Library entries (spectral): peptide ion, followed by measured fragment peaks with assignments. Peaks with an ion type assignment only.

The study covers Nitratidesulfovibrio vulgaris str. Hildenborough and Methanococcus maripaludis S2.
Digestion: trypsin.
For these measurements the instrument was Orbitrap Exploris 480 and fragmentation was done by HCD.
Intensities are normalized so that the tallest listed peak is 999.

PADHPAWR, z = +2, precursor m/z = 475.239
110.07 179 immonium H
141.10 122 a(2)
169.10 80 b(2)
175.12 188 y(1)
284.13 121 b(3)
324.13 39 internal ADH
333.68 102 y(5)++
361.20 35 y(2)
391.19 62 y(6)++
393.19 180 a(4)
417.70 52 y(7)-H2O++
421.18 144 b(4)
426.71 135 y(7)++
432.23 40 y(3)
466.23 99 precursor-H2O++
512.26 87 y(4)-NH3
529.29 999 y(4)
666.35 337 y(5)
781.38 225 y(6)
852.42 202 y(7)
ID confidence: 99%

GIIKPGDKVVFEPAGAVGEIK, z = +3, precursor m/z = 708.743
102.06 17 immonium E
120.08 82 immonium F
129.10 582 y(1)-H2O
130.09 29 y(1)-NH3
141.10 24 internal PA-CO
143.12 266 a(2)
147.11 82 y(1)
169.10 31 internal PA
171.11 140 b(2)
171.15 28 internal VV-CO
199.15 20 internal VV
219.15 58 internal VF-CO
226.12 26 internal PAG
242.19 197 y(2)-H2O
247.15 37 internal VF
249.12 33 internal FE-CO
260.20 102 y(2)
270.11 31 internal PGD
277.12 43 internal FE
284.20 106 b(3)
297.16 48 internal PAGA
396.22 44 internal PAGAV
398.20 134 internal KPGD
412.29 21 b(4)
421.24 294 y(9)++
445.78 120 b(9)-H2O++
446.26 166 y(4)
454.78 106 b(9)++
497.27 106 internal PGDKV
504.32 74 b(10)++
545.33 75 y(5)
577.85 21 b(11)++
596.34 127 internal PGDKVV
616.37 45 y(6)
642.37 62 b(12)++
673.39 193 y(7)
681.39 70 b(7)
744.43 173 y(8)
790.45 39 b(16)++
809.49 86 b(8)
823.47 26 y(9)-H2O
841.48 999 y(9)
847.96 21 y(17)-H2O++
848.46 25 y(17)-NH3++
856.97 235 y(17)++
890.55 29 b(9)-H2O
891.54 16 b(9)-NH3
908.55 73 b(9)
921.01 78 y(18)++
952.51 55 y(10)-H2O
970.52 187 y(10)
977.56 18 y(19)++
978.06 26 y(19)++ M+1
1007.63 49 b(10)
1117.59 302 y(11)
1154.69 31 b(11)
1216.66 148 y(12)
1283.74 73 b(12)
1315.73 34 y(13)
ID confidence: 99%

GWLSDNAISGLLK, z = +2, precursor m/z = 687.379
129.10 180 y(1)-H2O
130.09 22 y(1)-NH3
147.11 55 y(1)
159.09 37 immonium W
173.13 31 internal LS-CO
201.12 74 internal LS
216.11 333 a(2)
240.13 45 internal ISG-H2O
244.11 999 b(2)
258.15 29 internal ISG
260.20 61 y(2)
357.19 88 b(3)
371.23 19 internal ISGL
373.28 32 y(3)
388.15 50 internal SDNA
430.30 87 y(4)
444.23 30 b(4)
517.34 234 y(5)
630.42 137 y(6)
701.46 88 y(7)
815.50 129 y(8)
930.53 199 y(9)
999.55 38 y(10)-H2O
1000.55 40 y(10)-H2O M+1
1017.56 737 y(10)
1112.63 22 y(11)-H2O
1113.62 36 y(11)-NH3
1130.65 300 y(11)
ID confidence: 99%